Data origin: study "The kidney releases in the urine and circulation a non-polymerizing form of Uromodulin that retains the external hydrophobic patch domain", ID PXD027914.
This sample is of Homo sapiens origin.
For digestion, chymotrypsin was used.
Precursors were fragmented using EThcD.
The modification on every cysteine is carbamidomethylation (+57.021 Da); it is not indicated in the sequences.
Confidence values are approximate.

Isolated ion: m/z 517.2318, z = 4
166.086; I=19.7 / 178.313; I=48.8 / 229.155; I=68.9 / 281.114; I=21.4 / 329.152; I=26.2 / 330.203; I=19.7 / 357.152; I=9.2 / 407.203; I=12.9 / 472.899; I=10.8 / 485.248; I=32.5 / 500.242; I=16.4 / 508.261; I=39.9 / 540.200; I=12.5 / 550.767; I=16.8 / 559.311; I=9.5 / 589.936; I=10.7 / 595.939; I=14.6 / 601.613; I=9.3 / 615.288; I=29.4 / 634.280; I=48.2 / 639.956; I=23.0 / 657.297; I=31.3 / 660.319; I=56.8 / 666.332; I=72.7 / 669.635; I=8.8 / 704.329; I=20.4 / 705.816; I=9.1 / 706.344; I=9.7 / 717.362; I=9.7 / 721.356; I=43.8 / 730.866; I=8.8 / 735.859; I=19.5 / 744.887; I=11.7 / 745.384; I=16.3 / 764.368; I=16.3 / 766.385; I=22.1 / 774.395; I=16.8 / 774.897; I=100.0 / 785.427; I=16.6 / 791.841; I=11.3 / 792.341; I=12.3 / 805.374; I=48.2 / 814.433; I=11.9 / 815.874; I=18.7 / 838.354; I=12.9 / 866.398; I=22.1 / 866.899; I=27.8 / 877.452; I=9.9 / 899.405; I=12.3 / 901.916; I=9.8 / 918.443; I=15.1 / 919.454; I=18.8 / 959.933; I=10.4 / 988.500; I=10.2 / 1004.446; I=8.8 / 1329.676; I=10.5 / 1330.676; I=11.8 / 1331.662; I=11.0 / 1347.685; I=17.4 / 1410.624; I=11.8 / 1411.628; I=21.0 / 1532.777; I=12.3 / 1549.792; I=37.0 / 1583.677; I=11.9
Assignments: 166.086 -> y1, 281.114 -> y2, 329.152 -> c6^2, 357.152 -> c3, 407.203 -> c7^2, 485.248 -> c4, 500.242 -> c8^2, 550.767 -> c9^2, 595.939 -> b16^3, 601.613 -> c16^3, 615.288 -> c10^2, 634.280 -> b17^3, 639.956 -> c17^3, 657.297 -> c6, 705.816 -> z12^2, 735.859 -> c13^2, 791.841 -> z14^2, 792.341 -> z14^2 isotope, 815.874 -> c14^2, 838.354 -> z8, 866.398 -> c15^2, 866.899 -> c15^2 isotope, 899.405 -> z16^2, 901.916 -> c16^2, 1410.624 -> z12, 1411.628 -> z12+1, 1583.677 -> z14+1
Match: DHSKDGRWTELAGCTADF, confident
Modifications: only the fixed ones; Calculated monoisotopic mass: 2064.8960 Da; Error: +1.0 ppm; Share of listed intensity explained: 37%; From protein: Vesicular integral-membrane protein VIP36 (LMAN2, Q12907); Location: 189-206; Species: Homo sapiens